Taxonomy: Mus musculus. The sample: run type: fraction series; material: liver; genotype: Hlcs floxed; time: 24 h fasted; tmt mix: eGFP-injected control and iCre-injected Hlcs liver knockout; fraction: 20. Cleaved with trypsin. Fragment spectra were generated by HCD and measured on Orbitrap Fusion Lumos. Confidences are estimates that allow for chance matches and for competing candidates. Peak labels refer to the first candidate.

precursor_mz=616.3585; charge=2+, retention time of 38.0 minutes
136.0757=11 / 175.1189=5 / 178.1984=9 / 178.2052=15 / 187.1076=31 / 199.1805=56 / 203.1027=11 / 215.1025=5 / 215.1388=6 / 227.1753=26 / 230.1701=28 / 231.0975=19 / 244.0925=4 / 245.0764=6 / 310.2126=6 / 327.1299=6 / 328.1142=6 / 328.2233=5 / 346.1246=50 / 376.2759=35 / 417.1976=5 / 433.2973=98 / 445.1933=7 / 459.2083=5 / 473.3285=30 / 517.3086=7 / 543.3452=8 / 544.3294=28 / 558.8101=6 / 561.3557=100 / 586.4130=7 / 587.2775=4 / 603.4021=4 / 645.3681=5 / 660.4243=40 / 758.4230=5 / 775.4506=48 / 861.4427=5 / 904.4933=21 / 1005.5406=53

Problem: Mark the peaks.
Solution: 376.2759 [y1], 433.2973 [y2], 561.3557 [y3], 660.4243 [y4], 775.4506 [y5], 904.4933 [y6], 1005.5406 [y7], 227.1753 [b2], 328.2233 [b3], 543.3452 [y3-H2O], 544.3294 [y3-NH3], 758.4230 [y5-NH3], 310.2126 [b3-H2O], 199.1805 [a2], 187.1076 [DV-CO internal], 203.1027 [TE-CO internal], 215.1025 [DV internal], 215.1388 [IT internal], 231.0975 [TE internal], 245.0764 [ED internal], 328.1142 [TED-H2O internal], 346.1246 [TED internal], 445.1933 [TEDV internal], 459.2083 [ITED internal], 230.1701 [tag ion]

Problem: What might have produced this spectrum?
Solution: LITEDVQGK[+229.1629]
Estimated confidence: firm

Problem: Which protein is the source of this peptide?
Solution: Small ribosomal subunit protein eS1 (Rps3a, P97351), residues 86 to 94 (not unique: other genes encoding it, 1).